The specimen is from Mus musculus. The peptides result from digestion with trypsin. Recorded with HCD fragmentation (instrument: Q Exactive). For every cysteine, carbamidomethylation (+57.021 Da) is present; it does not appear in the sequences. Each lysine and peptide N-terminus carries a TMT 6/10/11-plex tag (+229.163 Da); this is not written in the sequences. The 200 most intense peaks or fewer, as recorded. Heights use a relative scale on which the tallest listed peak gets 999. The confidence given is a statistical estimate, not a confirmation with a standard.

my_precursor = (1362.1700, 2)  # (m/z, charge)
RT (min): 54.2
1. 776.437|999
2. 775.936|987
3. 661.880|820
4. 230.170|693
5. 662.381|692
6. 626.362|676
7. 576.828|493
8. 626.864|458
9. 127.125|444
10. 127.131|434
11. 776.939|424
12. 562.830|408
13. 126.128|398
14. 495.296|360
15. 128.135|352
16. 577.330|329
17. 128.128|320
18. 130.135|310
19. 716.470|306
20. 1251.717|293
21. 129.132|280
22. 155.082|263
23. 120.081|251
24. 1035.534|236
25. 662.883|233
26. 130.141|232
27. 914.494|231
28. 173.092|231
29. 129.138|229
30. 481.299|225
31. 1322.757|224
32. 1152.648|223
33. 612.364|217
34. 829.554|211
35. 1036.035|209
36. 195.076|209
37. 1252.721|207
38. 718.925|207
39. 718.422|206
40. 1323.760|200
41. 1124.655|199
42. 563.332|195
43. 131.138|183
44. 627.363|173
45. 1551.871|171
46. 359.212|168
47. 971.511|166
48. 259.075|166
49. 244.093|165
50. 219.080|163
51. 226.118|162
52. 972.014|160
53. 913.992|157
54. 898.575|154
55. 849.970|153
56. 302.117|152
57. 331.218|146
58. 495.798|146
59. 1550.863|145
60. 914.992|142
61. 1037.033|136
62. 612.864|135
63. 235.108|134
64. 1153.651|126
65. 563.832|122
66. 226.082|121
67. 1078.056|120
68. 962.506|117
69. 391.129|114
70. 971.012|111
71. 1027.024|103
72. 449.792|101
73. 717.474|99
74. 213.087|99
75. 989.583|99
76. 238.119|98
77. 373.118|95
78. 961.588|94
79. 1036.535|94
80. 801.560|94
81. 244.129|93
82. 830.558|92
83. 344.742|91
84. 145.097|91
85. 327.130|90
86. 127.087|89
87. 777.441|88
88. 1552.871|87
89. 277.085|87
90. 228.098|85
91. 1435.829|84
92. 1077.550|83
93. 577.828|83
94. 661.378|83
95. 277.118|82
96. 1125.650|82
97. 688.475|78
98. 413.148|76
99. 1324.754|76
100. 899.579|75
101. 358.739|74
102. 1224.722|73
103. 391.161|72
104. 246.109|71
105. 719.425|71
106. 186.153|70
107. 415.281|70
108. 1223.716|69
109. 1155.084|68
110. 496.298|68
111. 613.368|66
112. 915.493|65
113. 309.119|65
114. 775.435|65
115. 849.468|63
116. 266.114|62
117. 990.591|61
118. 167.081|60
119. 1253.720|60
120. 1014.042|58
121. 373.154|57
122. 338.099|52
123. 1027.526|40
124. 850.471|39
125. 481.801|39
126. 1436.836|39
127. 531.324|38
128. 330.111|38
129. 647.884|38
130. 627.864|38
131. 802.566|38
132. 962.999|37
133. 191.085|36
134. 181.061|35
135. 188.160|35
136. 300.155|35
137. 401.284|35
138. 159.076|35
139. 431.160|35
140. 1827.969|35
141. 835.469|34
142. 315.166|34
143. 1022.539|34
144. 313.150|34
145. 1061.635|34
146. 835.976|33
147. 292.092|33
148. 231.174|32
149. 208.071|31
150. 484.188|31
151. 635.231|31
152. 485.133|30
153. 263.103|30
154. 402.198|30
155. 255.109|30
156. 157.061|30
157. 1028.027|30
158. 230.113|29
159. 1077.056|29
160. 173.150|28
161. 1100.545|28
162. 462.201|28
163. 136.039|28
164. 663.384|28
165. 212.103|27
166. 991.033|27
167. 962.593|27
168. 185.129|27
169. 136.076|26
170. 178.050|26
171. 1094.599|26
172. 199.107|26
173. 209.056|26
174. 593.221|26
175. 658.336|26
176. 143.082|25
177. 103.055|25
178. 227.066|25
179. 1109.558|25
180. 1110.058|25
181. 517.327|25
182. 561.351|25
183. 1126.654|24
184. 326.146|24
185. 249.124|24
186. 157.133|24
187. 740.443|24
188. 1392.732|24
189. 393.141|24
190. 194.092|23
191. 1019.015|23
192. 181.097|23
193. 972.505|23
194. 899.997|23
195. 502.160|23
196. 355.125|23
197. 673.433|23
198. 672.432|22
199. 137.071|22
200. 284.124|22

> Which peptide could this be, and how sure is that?
EKLCYVALDFENEM(+15.99)ATAASS [secure, 99%]

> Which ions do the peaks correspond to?
359.212	b1
716.470	b2
829.554	b3
989.583	b4
1152.648	b5
1251.717	b6
1322.757	b7
1435.829	b8
1550.863	b9
849.468	b10++
913.992	b11++
971.012	b12++
1035.534	b13++
246.109	y3-H2O
962.506	b12-NH3++
1027.024	b13-NH3++
1100.545	b14-NH3++
331.218	a1
688.475	a2
801.560	a3
961.588	a4
1124.655	a5
1223.716	a6
212.103	internal-AAS-H2O
226.118	internal-ATA-H2O
230.113	internal-AAS
244.129	internal-ATA
300.155	internal-ALD
315.166	internal-ATAA
373.118	internal-NEM(+15.99)-H2O
391.129	internal-NEM(+15.99)
391.161	internal-FEN
120.081	Imm-F
136.076	Imm-Y
230.170	cleaved tag
126.128	tag reporter
127.125	tag reporter
127.131	tag reporter
128.128	tag reporter
128.135	tag reporter
129.132	tag reporter
129.138	tag reporter
130.135	tag reporter
130.141	tag reporter
131.138	tag reporter
231.174	cleaved tag 13C
717.474	b2 13C
802.566	a3 13C
830.558	b3 13C
914.494	b11++ 13C
914.992	b11++ 13C2
915.493	b11++ 13C3
962.593	a4 13C
971.511	b12++ 13C
972.014	b12++ 13C2
990.591	b4 13C
1027.526	b13-NH3++ 13C
1028.027	b13-NH3++ 13C2
1036.035	b13++ 13C
1036.535	b13++ 13C2
1037.033	b13++ 13C3
1125.650	a5 13C
1126.654	a5 13C2
1153.651	b5 13C
1224.722	a6 13C
1252.721	b6 13C
1253.720	b6 13C2
1323.760	b7 13C
1324.754	b7 13C2
1436.836	b8 13C
1551.871	b9 13C
1552.871	b9 13C2

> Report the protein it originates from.
Actin, alpha skeletal muscle (Acta1, P68134), residues 216 to 235; the same sequence is also encoded elsewhere (other genes: 4).